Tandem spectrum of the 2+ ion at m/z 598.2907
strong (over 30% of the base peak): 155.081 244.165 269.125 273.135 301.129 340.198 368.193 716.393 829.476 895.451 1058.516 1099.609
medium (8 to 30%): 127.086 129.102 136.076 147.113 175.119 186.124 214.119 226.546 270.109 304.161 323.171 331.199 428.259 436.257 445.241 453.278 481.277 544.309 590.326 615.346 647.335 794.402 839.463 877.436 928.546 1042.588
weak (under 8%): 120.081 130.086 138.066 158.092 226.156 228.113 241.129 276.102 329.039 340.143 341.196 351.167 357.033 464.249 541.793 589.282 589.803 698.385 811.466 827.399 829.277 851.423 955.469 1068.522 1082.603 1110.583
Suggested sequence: HYTFTIEER
Reliability: 0.99
Calculated monoisotopic mass: 1194.5669 Da
Mass error: -0.1 ppm
Matched intensity: 27%
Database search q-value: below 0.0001
Source protein: Phosphopantetheine adenylyltransferase (coaD, H9UA43)
Position in protein: 42-50
Organism: Fervidobacterium pennivorans
Observed mass: 1194.567 Da
Order not fixed by the main ion series: T5-E7
Marked peaks: 895.451 (y7) | 273.135 (a2) | 1058.516 (y8) | 301.129 (b2) | 175.119 (y1) | 136.076 (imm(Y)) | 304.161 (y2) | 794.402 (y6) | 877.436 (y7-18) | 647.335 (y5) | 120.081 (imm(F)) | 158.092 (y1-17) | 589.282 (parent-18^2)

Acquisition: The analysed material came from Fervidobacterium pennivorans DSM 9078. Conditions of this sample: strain: DSM 9078; genome: CP003260. The proteins had been digested by trypsin. Instrument for these spectra: Orbitrap Exploris 480.